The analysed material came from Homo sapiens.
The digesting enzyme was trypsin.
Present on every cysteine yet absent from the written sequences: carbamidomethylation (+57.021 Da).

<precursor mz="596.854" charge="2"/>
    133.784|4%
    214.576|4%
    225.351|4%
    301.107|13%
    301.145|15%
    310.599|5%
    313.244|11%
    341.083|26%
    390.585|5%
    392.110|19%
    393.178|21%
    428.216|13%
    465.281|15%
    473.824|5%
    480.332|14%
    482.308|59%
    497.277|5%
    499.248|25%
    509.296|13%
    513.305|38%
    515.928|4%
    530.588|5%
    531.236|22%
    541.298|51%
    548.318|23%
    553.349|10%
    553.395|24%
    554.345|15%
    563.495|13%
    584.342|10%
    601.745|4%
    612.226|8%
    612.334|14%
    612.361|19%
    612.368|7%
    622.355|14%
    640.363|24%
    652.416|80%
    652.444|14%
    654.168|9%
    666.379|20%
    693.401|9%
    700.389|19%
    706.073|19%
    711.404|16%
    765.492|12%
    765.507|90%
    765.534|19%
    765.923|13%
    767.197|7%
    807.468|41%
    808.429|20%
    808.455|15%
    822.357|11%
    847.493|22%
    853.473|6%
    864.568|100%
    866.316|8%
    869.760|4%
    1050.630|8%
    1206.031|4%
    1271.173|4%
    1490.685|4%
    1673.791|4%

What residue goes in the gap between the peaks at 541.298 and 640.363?
The spacing comes out at 99.065. That corresponds to valine (V), residue mass 99.068.

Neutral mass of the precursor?
In daltons, 1191.693, from (m/z − 1.00728) × 2.

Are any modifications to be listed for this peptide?
No, nothing to report.

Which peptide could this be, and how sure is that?
GDGVVLVAPPLR [99%]

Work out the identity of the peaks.
b5 at 428.216; y4-NH3 at 465.281; y4 at 482.308; a6 at 513.305; b6 at 541.298; y5 at 553.349; a7 at 612.368; b7-H2O at 622.355; b7 at 640.363; y6 at 652.416; b8-H2O at 693.401; b8 at 711.404; y7 at 765.492; b9 at 808.455; y8 at 864.568

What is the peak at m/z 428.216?
Ion: b5. m/z: 428.216. Corresponds to the first 5 residues (GDGVV), charge 1+.

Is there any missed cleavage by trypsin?
It has none.

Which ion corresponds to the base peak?
At m/z 864.568: y8, corresponding to the last 8 residues (VLVAPPLR), charge 1+.

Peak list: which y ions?
y4, y5, y6, y7 and y8.